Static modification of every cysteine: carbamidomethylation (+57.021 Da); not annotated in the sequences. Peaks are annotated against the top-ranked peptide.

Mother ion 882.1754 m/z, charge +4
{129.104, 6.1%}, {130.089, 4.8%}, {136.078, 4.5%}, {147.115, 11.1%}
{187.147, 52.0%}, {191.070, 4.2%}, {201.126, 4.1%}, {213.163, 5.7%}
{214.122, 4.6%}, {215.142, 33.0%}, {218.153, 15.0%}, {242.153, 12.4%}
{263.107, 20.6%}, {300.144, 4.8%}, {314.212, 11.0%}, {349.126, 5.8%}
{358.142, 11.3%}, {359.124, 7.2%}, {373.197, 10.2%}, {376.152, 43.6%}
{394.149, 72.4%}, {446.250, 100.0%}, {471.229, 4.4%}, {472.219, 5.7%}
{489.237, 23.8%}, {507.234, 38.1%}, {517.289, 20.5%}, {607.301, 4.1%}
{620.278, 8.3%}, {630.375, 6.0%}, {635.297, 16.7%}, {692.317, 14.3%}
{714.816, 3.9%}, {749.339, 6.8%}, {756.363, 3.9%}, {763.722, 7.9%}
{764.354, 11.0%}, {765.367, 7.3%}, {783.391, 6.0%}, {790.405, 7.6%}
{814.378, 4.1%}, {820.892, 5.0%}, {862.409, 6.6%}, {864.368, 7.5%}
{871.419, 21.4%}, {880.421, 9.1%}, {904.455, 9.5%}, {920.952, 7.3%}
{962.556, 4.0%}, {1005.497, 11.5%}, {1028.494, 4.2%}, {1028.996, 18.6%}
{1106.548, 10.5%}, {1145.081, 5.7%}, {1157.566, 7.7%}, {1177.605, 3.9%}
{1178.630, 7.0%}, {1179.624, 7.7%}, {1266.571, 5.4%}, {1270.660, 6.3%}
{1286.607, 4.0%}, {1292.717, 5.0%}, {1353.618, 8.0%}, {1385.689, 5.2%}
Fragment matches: y1-H2O = 129.104; y1-NH3 = 130.089; immonium Y = 136.078; y1 = 147.115; a2 = 187.147; y2-NH3 = 201.126; int. IV = 213.163; int. NV = 214.122; b2 = 215.142; y2 = 218.153; int. APM = 300.144; b3 = 314.212; y4 = 446.250; y5 = 517.289; y6 = 630.375; b14-H2O++ = 756.363; b14++ = 765.367; y7 = 790.405; b15-H2O++ = 820.892; b16-H2O++ = 871.419; b16++ = 880.421; y8 = 904.455; b17-H2O++ = 920.952; y9 = 1005.497; y10 = 1106.548; b10 = 1157.566; y11 = 1266.571; b11 = 1270.660; y12 = 1353.618; b12 = 1385.689
Candidate: TIVYNVNHSELDGSETVVSGASCTTNCLAPMAK (confidence 0.99)
PTMs: only the fixed ones; Theoretical neutral mass: 3524.6222 Da; Error: +14.3 ppm; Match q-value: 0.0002

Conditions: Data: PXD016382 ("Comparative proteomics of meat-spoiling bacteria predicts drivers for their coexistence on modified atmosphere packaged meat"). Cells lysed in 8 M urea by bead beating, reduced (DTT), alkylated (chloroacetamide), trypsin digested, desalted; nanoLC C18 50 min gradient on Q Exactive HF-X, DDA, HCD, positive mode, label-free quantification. The sample: material: bacterial cells; medium: meat simulation medium; time: exponential growth phase. Peptides were generated by digestion with trypsin. These are HCD spectra acquired on Q Exactive HF-X.